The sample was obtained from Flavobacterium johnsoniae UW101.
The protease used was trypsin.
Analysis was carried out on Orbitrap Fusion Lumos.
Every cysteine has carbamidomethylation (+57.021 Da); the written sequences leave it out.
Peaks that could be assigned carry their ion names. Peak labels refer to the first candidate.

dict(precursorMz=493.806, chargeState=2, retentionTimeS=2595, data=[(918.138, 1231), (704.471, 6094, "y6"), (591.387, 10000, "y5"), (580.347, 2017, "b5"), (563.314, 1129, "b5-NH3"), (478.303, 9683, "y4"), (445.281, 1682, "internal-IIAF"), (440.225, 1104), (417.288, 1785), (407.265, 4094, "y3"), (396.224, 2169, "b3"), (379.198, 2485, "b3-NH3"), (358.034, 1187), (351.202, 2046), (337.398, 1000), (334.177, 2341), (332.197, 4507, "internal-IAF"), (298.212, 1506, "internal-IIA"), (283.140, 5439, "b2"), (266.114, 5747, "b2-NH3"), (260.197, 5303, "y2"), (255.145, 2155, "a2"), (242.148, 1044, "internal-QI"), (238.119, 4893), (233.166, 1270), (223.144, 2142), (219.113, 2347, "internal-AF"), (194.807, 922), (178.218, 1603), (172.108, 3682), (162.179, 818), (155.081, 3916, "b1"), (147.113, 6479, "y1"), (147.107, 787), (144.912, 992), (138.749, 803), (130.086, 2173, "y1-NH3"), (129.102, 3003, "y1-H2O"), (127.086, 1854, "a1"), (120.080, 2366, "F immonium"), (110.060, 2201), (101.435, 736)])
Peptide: (+26.02)-QQIIAFLK (90%)
Calculated monoisotopic mass: 985.5961 Da | Matched intensity: 73% | Backbone bonds with an ion: 7 of 7 | Organism: Flavobacterium johnsoniae | Residues the ladder does not order: none